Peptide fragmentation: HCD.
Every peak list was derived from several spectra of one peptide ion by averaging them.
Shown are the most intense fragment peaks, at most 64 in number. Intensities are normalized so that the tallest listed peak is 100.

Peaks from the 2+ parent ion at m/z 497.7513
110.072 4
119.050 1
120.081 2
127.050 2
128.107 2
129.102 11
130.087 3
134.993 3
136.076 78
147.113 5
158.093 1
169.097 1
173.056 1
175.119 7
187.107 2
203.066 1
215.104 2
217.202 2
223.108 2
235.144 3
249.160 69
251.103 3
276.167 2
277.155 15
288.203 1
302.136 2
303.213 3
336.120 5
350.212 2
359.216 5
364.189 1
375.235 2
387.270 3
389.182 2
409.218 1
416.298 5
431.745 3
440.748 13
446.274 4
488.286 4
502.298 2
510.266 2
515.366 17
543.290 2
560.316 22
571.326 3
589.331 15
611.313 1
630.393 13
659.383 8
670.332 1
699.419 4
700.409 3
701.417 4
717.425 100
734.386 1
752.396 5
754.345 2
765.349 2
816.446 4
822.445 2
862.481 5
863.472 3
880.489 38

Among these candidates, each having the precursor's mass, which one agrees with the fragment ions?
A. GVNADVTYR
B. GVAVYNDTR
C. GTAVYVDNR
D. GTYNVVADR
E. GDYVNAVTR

Which one? E, GDYVNAVTR. Ion matches (b and y): 1 for A, 2 for B, 1 for C, 1 for D and 9 for E.

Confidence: very strong
Matched peaks: immonium Y = 136.08 | y(5) = 560.32 | y(6) = 659.38 | y(1) = 175.12 | b(3) = 336.12 | y(4) = 446.27 | y(2) = 276.17 | y(3) = 375.24 | y(7) = 822.45 | y(5)-NH3 = 543.29 | b(2) = 173.06 | y(1)-NH3 = 158.09